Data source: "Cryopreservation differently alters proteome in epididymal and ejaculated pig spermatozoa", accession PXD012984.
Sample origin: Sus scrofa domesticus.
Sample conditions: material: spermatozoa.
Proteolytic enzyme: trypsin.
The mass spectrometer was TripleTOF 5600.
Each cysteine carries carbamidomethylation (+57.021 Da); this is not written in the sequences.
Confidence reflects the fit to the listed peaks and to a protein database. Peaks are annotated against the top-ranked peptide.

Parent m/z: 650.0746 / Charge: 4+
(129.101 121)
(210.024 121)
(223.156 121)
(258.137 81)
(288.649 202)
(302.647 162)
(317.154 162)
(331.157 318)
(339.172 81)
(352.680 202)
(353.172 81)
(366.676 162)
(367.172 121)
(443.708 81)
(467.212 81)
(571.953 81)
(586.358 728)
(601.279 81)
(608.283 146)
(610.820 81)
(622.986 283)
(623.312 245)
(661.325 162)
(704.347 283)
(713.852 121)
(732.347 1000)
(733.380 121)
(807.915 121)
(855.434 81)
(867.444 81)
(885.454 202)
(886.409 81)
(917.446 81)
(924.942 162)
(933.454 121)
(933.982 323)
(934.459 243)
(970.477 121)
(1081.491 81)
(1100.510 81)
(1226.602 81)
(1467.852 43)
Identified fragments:
855.434	y7
1226.602	y10 +KEN
807.915	y14 2+
933.454	y17 2+ +PGP
302.647	b5 2+
331.157	b6 2+ +G
732.347	b7 +A
366.676	b7 2+
886.409	b9 +PG
443.708	b9 2+
129.101	y1-H2O
1081.491	y9-NH3
924.942	y17-NH3 2+
223.156	a2
704.347	a7
Best match: HLESHGAPGPSTSLKENQHLDSQK - 0.90
PTMs: none
Molecular formula: C109H173N35O39
Theoretical neutral mass: 2596.2630 Da
Matched intensity: 41%
Backbone bonds with an ion: 7 of 23
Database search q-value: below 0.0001
Protein: A-kinase anchoring protein 4 (AKAP4, A0A286ZWH7)
Location: 607-630
Observed mass: 2596.269 Da
Order not shown by the fragments: H1-H5, P8-G9, S11-L14, K15-N17, Q18-K24